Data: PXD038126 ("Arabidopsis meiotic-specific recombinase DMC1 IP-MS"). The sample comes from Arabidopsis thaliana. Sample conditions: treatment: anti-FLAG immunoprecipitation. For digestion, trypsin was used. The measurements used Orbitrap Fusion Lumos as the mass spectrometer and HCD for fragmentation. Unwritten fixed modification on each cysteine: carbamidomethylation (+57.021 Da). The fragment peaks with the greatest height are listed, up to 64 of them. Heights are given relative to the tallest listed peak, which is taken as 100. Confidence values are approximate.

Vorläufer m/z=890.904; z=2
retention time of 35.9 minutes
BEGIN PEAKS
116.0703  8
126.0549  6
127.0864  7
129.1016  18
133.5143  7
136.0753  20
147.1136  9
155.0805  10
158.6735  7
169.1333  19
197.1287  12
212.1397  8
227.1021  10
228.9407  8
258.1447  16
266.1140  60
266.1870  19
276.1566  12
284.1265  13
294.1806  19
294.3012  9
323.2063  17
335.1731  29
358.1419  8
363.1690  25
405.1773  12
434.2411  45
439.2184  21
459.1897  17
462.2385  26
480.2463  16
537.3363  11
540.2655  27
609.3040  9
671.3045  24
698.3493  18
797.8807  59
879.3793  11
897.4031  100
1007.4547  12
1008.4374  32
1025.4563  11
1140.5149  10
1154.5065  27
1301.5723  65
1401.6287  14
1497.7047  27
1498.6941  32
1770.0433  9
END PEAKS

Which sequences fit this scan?
EGPPVFEQPEMTYEK (prob. 99%)

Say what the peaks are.
147.1136 → y1
276.1566 → y2
439.2184 → y3
540.2655 → y4
671.3045 → y5
897.4031 → y7
1025.4563 → y8
1154.5065 → y9
1301.5723 → y10
1497.7047 → y12
797.8807 → y13^2+
284.1265 → b3
480.2463 → b5
129.1016 → y1-H2O
258.1447 → y2-H2O
879.3793 → y7-H2O
1007.4547 → y8-H2O
1008.4374 → y8-NH3
266.1140 → b3-H2O
363.1690 → b4-H2O
462.2385 → b5-H2O
609.3040 → b6-H2O
127.0864 → GP-CO internal
155.0805 → GP internal
169.1333 → PV-CO internal
197.1287 → PV internal
227.1021 → PE internal
294.1806 → PPV internal
358.1419 → PEM internal
405.1773 → FEQ internal
459.1897 → PEMT internal
698.3493 → PPVFEQ internal
136.0753 → immonium Y

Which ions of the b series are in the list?
b3 and b5.

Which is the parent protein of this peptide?
Ribulose bisphosphate carboxylase/oxygenase activase, chloroplastic (RCA, P10896), residues 378 to 392; it is shared, with other genes numbering 1.

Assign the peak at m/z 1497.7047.
Ion y12 is the peak at m/z 1497.7047: the last 12 residues (PVFEQPEMTYEK), charge 1+.